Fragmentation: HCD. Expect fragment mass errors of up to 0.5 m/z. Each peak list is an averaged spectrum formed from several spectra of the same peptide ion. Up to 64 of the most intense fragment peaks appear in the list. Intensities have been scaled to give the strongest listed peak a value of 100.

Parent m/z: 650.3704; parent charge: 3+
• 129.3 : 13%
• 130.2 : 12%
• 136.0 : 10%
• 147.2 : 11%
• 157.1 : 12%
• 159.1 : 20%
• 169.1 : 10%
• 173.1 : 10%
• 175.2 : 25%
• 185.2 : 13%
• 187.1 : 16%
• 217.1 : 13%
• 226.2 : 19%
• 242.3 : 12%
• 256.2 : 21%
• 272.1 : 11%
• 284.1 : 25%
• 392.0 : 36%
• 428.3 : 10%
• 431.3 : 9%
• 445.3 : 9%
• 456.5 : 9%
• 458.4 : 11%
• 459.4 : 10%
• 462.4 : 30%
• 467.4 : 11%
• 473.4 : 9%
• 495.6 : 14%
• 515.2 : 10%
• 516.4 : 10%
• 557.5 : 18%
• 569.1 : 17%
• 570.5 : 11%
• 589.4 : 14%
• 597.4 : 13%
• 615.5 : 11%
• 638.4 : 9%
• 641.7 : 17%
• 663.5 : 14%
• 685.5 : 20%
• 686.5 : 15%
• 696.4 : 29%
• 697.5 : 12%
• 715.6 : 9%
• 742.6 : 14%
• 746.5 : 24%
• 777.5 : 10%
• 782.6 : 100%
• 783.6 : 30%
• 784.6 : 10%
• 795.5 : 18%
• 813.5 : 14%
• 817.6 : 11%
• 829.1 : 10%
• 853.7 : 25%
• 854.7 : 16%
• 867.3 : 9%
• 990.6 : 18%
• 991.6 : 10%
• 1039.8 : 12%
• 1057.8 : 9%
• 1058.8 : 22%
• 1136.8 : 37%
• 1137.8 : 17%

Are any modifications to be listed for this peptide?
No.

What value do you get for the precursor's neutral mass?
Take the m/z, subtract 1.00728, multiply what remains by 3, and you get 1948.089 Da.

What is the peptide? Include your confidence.
AAGTGSGLVVPWAPQVAVLR
Probability: 0.99
Other contenders: n/a

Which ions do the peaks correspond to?
mz,ion
159.1,Imm-W
175.2,y1
392.0,y7^2
445.3,b6
458.4,y4
557.5,y5
569.1,y10^2
597.4,b8-H2O
615.5,b8
685.5,y6
696.4,b9-H2O
697.5,b9-H2O+i
746.5,b16^2
782.6,y7
783.6,y7+i
795.5,b10-H2O
813.5,b10
853.7,y8
854.7,y8+i
1039.8,y9
1136.8,y10
1137.8,y10+i

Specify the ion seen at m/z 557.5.
The ion at m/z 557.5 is y5, corresponding to the last 5 residues (VAVLR), charge 1+.

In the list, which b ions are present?
b6, b8, b10 and b16.

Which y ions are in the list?
y1, y4, y5, y6, y7, y8, y9 and y10.

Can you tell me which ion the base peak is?
The ion at m/z 782.6 is y7, corresponding to the last 7 residues (PQVAVLR), charge 1+.